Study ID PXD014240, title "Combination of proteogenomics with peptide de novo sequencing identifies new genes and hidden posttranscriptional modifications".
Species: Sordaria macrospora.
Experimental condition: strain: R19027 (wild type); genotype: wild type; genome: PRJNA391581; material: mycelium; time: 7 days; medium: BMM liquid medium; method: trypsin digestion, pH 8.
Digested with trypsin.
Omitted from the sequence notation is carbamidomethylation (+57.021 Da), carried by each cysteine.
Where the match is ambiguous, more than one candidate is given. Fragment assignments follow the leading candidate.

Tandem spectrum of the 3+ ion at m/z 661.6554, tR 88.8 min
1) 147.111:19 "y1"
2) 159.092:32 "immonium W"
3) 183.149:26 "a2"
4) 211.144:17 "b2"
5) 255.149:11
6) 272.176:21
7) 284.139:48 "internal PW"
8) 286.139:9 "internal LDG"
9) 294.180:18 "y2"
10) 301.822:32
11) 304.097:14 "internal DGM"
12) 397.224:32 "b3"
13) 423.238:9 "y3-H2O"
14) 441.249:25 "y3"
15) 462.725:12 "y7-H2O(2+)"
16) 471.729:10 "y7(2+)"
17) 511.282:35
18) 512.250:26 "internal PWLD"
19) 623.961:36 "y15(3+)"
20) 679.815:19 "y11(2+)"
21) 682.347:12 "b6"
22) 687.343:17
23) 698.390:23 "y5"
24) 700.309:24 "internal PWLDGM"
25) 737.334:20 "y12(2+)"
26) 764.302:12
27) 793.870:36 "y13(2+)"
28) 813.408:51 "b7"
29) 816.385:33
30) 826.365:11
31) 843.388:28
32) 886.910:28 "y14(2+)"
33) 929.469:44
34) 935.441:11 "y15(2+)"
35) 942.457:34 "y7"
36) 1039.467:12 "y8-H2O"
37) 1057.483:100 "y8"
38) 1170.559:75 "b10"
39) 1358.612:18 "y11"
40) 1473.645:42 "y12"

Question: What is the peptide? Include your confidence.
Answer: LPWLDGMLDEDEKFFK (0.99)